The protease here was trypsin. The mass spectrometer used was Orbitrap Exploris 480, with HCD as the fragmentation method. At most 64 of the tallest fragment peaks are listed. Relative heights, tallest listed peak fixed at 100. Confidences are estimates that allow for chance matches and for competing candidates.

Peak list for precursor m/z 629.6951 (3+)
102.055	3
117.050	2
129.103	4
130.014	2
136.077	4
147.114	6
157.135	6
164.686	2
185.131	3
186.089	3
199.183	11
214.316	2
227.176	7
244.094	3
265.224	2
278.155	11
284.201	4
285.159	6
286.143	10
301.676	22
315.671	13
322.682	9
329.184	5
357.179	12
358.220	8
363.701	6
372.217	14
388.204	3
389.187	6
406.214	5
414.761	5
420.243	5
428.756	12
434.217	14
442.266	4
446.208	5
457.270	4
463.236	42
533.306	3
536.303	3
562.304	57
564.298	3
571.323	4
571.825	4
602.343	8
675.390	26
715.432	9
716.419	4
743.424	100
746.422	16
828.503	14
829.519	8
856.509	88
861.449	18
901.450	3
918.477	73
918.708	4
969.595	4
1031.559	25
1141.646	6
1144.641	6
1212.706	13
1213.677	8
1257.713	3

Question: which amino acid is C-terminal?
K (lysine).

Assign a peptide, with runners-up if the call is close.
#1 YRNPVLILGDAIVGQMK | confident

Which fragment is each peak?
129.10 [y1-H2O], 136.08 [imm Y], 147.11 [y1], 157.14 [int(AI-CO)], 185.13 [int(AI)], 186.09 [int(GQ)], 199.18 [int(LI-CO)], 227.18 [int(LI)], 244.09 [int(GDA)], 278.16 [y2], 284.20 [int(ILG)], 285.16 [int(VGQ)], 286.14 [int(LGD)], 315.67 [b5++], 357.18 [int(LGDA)], 363.70 [b6-NH3++], 372.22 [b6++], 388.20 [y3-H2O], 389.19 [y3-NH3], 406.21 [y3], 420.24 [b7-NH3++], 428.76 [b7++], 434.22 [b3], 446.21 [y4-NH3], 463.24 [y4], 562.30 [y5], 571.32 [b10++], 571.83 [b10++ isotope], 675.39 [y6], 715.43 [a6], 743.42 [b6], 746.42 [y7], 856.51 [b7], 861.45 [y8], 901.45 [y9-NH3], 918.48 [y9], 969.60 [b8], 1031.56 [y10], 1141.65 [b10], 1144.64 [y11]

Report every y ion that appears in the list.
y1, y2, y3, y4, y5, y6, y7, y8, y9, y10 and y11.

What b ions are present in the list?
b3, b5, b6, b7, b8 and b10.

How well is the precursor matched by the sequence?
The deviation from the calculated m/z of 629.6889 is +9.9 ppm.

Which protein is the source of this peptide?
3-methyl-2-oxobutanoate dehydrogenase subunit beta (C3Y92_16765, A0A4P6HNH4, Solidesulfovibrio carbinolicus), residues 162 to 178.